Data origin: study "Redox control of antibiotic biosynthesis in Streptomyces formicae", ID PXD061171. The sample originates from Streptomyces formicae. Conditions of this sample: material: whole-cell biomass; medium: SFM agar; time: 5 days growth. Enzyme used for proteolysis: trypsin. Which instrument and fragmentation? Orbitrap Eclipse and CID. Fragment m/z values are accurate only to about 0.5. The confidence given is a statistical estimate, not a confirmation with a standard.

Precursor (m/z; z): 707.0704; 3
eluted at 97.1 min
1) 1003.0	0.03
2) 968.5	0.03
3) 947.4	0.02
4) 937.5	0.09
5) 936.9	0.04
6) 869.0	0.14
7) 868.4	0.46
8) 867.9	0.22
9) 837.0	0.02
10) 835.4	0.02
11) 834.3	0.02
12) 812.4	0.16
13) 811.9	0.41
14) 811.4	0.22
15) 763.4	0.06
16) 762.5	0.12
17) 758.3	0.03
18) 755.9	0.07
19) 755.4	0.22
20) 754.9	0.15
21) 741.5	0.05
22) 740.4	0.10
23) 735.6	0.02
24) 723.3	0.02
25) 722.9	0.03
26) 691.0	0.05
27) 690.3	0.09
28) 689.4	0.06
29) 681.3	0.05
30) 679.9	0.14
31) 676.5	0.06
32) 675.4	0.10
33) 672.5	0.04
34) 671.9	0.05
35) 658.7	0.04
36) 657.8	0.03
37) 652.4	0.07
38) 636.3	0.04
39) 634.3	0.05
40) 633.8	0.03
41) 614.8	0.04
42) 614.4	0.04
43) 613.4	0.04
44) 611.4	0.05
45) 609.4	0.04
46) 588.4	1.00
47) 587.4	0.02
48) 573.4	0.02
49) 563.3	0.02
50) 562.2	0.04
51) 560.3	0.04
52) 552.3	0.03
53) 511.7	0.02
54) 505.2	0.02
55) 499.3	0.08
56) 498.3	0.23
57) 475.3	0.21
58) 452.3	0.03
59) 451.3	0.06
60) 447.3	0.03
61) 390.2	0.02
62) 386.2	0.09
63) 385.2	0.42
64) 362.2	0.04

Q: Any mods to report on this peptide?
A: Yes. To be listed: a TMTpro tag on the N-terminus.

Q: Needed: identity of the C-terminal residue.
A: Arginine, i.e. R.

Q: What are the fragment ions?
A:
| m/z | ion |
|---|---|
| 385.2 | y(3) +PLR |
| 498.3 | y(4) +L |
| 611.4 | y(5) +L |
| 740.4 | y(6) +E |
| 968.5 | y(8) +DI |
| 679.9 | y(11) 2+ +PYE |
| 722.9 | y(12) 2+ +S |
| 675.4 | b(4) |
| 762.5 | b(5) +S |
| 633.8 | b(9) 2+ |
| 690.3 | b(10) 2+ +I |
| 755.4 | b(11) 2+ +E |
| 811.9 | b(12) 2+ +L |
| 868.4 | b(13) 2+ +L |
| 386.2 | y(3) isotope |
| 499.3 | y(4) isotope |
| 741.5 | y(6) isotope |
| 763.4 | b(5) isotope |

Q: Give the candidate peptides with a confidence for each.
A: [TMTpro]-SAVISPYEDIELLPLR
Estimated confidence: 0.99